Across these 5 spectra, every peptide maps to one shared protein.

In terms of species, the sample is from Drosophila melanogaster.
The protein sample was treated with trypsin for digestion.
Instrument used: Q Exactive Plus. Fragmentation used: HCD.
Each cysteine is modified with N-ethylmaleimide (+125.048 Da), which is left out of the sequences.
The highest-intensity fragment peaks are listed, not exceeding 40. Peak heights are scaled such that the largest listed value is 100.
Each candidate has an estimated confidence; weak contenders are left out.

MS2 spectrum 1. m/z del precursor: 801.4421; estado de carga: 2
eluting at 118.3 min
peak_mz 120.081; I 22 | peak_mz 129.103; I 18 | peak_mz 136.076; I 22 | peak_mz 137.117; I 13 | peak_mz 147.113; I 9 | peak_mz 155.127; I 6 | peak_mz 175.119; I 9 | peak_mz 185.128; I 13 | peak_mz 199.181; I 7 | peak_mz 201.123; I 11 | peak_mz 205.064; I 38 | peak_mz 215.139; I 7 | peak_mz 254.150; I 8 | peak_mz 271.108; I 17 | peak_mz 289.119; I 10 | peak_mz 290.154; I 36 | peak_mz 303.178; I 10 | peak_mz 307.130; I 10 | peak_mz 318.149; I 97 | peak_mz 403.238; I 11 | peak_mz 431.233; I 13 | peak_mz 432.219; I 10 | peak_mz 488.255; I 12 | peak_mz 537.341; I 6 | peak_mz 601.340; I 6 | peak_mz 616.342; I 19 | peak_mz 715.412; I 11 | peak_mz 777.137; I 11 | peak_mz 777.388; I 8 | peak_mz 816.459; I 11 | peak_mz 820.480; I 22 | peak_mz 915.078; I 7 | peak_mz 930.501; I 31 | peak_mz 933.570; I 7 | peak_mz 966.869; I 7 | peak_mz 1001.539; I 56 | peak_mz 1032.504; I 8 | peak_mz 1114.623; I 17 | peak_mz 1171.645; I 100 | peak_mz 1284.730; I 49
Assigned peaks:
m/z 175.119: y1
m/z 185.128: internal-LA
m/z 201.123: internal-TV
m/z 205.064: b2
m/z 254.150: b3-CH4SO
m/z 290.154: a3
m/z 303.178: y3
m/z 318.149: b3
m/z 403.238: a4
m/z 431.233: b4
m/z 432.219: y4
m/z 488.255: b5
m/z 537.341: b6-CH4SO
m/z 601.340: b6
m/z 616.342: y6
m/z 715.412: y7
m/z 816.459: y8
m/z 930.501: y9
m/z 1001.539: y10
m/z 1114.623: y11
m/z 1171.645: y12
m/z 1284.730: y13
Top candidate: M[Oxidation]GLIGLANTVAIEGAR
Estimated probability: 0.99

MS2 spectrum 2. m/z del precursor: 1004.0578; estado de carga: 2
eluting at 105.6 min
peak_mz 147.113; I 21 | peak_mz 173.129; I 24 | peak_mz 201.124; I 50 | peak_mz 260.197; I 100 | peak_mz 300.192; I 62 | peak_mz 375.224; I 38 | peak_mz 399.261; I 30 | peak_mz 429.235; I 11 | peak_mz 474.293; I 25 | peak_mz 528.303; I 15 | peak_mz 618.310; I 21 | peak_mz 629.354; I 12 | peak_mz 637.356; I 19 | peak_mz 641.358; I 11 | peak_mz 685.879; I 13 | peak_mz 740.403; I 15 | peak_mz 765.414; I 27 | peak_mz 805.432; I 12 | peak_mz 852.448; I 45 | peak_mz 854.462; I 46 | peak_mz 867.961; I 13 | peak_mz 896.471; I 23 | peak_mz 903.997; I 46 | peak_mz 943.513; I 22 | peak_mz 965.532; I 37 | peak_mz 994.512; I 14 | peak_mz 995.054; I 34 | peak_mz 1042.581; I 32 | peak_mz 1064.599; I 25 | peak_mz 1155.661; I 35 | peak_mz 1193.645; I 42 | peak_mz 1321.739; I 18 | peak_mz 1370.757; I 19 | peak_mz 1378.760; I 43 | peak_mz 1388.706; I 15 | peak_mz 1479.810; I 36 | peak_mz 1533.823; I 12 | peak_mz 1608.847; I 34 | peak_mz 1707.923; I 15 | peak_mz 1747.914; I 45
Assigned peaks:
m/z 147.113: y1
m/z 173.129: a2
m/z 201.124: b2
m/z 260.197: y2
m/z 300.192: b3
m/z 375.224: y3
m/z 399.261: b4
m/z 429.235: internal-VVET
m/z 474.293: y4
m/z 528.303: b5
m/z 629.354: b6
m/z 637.356: y5
m/z 641.358: b13-H2O++
m/z 685.879: b14++
m/z 740.403: y14++
m/z 765.414: y7
m/z 852.448: y8
m/z 854.462: y16++
m/z 903.997: y17++
m/z 943.513: b9
m/z 965.532: y9
m/z 995.054: p-H2O++
m/z 1042.581: b10
m/z 1064.599: y10
m/z 1155.661: b11
m/z 1193.645: y11
m/z 1321.739: y12
m/z 1370.757: b14
m/z 1378.760: y13
m/z 1479.810: y14
m/z 1533.823: b15
m/z 1608.847: y15
m/z 1707.923: y16
m/z 1747.914: b17
Top candidate: TVVVETGKEVISGAYVDLK
Estimated probability: 0.99

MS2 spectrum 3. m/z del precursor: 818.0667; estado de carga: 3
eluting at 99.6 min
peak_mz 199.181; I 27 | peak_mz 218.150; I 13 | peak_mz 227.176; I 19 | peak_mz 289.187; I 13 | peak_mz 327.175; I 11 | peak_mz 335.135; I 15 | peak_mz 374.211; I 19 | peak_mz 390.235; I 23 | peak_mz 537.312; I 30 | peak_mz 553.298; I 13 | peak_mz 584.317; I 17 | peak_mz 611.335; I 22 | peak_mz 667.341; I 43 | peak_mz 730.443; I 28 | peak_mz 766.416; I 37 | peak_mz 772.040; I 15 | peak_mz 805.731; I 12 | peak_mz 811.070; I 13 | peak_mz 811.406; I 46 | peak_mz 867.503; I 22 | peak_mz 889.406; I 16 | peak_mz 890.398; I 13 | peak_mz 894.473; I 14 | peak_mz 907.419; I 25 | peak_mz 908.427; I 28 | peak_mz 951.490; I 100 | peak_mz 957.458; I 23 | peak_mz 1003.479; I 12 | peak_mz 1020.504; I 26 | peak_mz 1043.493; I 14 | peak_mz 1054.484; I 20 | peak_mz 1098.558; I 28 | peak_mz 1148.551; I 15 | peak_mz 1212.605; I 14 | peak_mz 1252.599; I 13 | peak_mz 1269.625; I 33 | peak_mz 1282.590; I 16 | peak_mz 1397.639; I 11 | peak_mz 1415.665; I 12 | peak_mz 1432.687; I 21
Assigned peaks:
m/z 199.181: a2
m/z 218.150: y2
m/z 227.176: b2
m/z 289.187: y3
m/z 335.135: internal-YGN
m/z 374.211: b3
m/z 390.235: y4
m/z 553.298: y5
m/z 667.341: y6
m/z 766.416: y7
m/z 889.406: b9-H2O
m/z 890.398: b9-NH3
m/z 894.473: y8
m/z 907.419: b9
m/z 908.427: b9 isotope
m/z 951.490: y9
m/z 1003.479: b10-NH3
m/z 1020.504: b10
m/z 1098.558: y10
m/z 1212.605: y11
m/z 1252.599: y12-NH3
m/z 1269.625: y12
m/z 1415.665: y13-NH3
m/z 1432.687: y13
Top candidate: IIM[Oxidation]TSSNSGIYGNFGQVNYTAAK
Estimated probability: 0.99

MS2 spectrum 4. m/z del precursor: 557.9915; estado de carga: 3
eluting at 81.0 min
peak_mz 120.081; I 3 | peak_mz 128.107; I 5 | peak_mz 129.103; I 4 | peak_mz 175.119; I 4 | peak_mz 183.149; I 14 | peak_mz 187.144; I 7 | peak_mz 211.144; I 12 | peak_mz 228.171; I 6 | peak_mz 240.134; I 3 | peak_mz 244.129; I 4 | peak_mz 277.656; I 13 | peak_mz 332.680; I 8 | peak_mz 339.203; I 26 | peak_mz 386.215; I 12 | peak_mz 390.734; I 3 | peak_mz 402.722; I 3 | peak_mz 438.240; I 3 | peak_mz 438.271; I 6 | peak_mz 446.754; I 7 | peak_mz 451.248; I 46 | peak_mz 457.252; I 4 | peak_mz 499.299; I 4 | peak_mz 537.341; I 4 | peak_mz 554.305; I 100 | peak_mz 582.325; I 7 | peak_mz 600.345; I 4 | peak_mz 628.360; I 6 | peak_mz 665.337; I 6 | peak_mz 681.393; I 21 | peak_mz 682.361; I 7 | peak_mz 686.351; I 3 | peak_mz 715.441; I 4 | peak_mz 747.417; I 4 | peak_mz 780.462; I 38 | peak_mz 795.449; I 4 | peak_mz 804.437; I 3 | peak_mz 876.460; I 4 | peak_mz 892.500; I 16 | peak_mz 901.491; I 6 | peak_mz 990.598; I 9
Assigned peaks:
m/z 175.119: y1
m/z 183.149: internal-PI-CO
m/z 211.144: internal-PI
m/z 244.129: b2
m/z 277.656: y5++
m/z 339.203: internal-PLQ
m/z 386.215: y3
m/z 390.734: b8++
m/z 438.240: y8-NH3++
m/z 438.271: internal-VPLQ
m/z 446.754: y8++
m/z 457.252: y4
m/z 537.341: internal-PIAGVV
m/z 554.305: y5
m/z 582.325: b6
m/z 665.337: y6-NH3
m/z 681.393: b7
m/z 682.361: y6
m/z 780.462: b8
m/z 795.449: y7
m/z 892.500: y8
m/z 990.598: b10
Top candidate: KDPIAGVVPLQPAPNR
Estimated probability: 0.99

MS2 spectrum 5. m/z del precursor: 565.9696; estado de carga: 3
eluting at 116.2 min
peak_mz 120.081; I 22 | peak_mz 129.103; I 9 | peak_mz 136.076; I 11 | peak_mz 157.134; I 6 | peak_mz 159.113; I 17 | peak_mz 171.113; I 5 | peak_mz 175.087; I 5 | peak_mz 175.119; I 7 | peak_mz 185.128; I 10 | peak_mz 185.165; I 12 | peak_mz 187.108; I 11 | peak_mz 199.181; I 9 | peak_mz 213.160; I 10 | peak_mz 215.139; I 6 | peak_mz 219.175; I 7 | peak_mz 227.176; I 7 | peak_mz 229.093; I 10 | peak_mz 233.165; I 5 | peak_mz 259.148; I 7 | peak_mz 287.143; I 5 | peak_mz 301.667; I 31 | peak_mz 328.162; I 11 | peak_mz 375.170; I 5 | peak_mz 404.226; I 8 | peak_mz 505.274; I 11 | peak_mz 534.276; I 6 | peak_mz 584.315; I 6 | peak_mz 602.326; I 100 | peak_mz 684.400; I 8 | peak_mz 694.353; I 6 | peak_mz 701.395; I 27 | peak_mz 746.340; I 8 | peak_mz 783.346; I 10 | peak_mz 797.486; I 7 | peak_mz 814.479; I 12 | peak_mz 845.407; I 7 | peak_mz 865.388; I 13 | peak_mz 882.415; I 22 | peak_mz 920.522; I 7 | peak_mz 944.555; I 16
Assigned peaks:
m/z 175.119: y1
m/z 185.165: internal-VL-CO
m/z 213.160: internal-VL
m/z 229.093: b2
m/z 301.667: y6++
m/z 328.162: b3
m/z 404.226: y4
m/z 505.274: y5
m/z 584.315: y6-H2O
m/z 602.326: y6
m/z 701.395: y7
m/z 783.346: b6
m/z 814.479: y8
m/z 865.388: b7-NH3
m/z 882.415: b7
Top candidate: NNVLCNVIVPTAASR
Estimated probability: 0.99

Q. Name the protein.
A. Peroxisomal multifunctional enzyme type 2 (Mfe2, Q9VXJ0).

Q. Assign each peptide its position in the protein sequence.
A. IIMTSSNSGIYGNFGQVNYTAAK (149-171), MGLIGLANTVAIEGAR (172-187), NNVLCNVIVPTAASR (188-202), KDPIAGVVPLQPAPNR (458-473), TVVVETGKEVISGAYVDLK (574-592).

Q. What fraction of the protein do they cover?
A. A total of 89 of 598 residues (15%).